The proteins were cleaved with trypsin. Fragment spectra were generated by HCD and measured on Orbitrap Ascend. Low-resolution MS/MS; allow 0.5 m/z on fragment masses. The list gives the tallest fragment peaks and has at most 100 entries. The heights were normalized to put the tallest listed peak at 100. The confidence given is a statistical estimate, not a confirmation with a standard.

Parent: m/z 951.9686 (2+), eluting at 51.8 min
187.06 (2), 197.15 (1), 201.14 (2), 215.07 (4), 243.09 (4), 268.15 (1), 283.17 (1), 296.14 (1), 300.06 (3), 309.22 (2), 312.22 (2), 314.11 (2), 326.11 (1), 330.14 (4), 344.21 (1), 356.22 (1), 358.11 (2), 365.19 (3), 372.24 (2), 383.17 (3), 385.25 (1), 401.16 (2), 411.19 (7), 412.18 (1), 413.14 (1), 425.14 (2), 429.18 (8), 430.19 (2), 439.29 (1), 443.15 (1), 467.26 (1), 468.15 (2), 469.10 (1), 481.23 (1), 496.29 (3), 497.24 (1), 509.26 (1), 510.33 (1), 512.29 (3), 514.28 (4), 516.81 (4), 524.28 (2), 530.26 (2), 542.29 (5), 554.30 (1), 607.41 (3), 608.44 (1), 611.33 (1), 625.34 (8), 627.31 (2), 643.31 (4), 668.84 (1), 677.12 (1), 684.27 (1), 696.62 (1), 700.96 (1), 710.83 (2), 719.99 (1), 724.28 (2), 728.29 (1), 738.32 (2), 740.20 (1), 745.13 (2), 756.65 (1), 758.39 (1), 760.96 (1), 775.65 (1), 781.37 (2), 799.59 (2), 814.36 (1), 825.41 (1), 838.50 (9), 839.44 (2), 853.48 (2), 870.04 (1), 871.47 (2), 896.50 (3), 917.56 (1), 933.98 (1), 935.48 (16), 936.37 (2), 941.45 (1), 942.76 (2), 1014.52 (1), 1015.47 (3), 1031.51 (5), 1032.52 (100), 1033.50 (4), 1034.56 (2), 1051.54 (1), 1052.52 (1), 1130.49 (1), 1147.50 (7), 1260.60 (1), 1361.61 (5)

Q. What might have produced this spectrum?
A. ELADITLDPPPNC[+57.0215]SAGPK[+8.0142] (99%)

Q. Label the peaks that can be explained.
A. 627.31 is y6; 838.50 is y8; 935.48 is y9; 1032.52 is y10; 516.81 is y10++; 1147.50 is y11; 1361.61 is y13; 243.09 is b2; 429.18 is b4; 542.29 is b5; 643.31 is b6; 871.47 is b8; 724.28 is y7-NH3; 1015.47 is y10-NH3; 411.19 is b4-H2O; 625.34 is b6-H2O; 215.07 is a2; 514.28 is a5; 412.18 is b4-H2O isotope; 430.19 is b4 isotope; 839.44 is y8 isotope; 936.37 is y9 isotope; 1033.50 is y10 isotope

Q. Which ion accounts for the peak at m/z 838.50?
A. m/z 838.50 is labelled y8, which refers to the last 8 residues (PNCSAGPK), charge 1+.

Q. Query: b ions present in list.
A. b2, b4, b5, b6 and b8.

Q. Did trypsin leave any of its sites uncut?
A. Count: 0.

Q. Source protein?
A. Ubiquitin-conjugating enzyme E2 E1 (UBE2E1, P51965), residues 55 to 72.